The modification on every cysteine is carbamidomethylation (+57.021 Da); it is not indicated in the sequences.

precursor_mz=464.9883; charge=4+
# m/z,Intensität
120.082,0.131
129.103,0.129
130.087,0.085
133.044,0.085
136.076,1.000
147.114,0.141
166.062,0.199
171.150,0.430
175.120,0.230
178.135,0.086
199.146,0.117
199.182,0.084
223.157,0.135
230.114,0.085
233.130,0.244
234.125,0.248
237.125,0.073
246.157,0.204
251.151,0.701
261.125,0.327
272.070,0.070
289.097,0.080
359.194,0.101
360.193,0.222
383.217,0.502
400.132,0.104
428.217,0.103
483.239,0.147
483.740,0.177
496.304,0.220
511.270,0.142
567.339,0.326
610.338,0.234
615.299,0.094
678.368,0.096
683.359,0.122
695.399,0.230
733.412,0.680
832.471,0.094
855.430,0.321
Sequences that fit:
1. LHPYVYTQCQAIHAR, probability 0.99
Bonds covered: 10 of 14; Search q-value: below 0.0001
Peaks accounted for:
m/z 133.044: immonium C(cam)
m/z 136.076: immonium Y
m/z 175.120: y1
m/z 223.157: a2
m/z 230.114: int. TQ
m/z 233.130: int. PY-CO
m/z 246.157: y2
m/z 251.151: b2
m/z 261.125: int. PY
m/z 289.097: int. QC
m/z 360.193: int. PYV
m/z 383.217: y3
m/z 428.217: y7^2
m/z 483.740: y8-NH3^2
m/z 496.304: y4
m/z 511.270: b4
m/z 567.339: y5
m/z 610.338: b5
m/z 615.299: y10-H2O^2
m/z 678.368: y6-NH3
m/z 695.399: y6
m/z 855.430: y7

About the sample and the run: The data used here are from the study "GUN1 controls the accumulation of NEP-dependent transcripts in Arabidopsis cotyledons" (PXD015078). The material is from Arabidopsis thaliana. Conditions of this sample: strain: Col-0; genotype: wild type; material: seedlings (cotyledons); treatment: none (no lincomycin); time: 6 days after sowing; extract: soluble protein fraction. Digestion was done with trypsin. Instrument for these spectra: Q Exactive.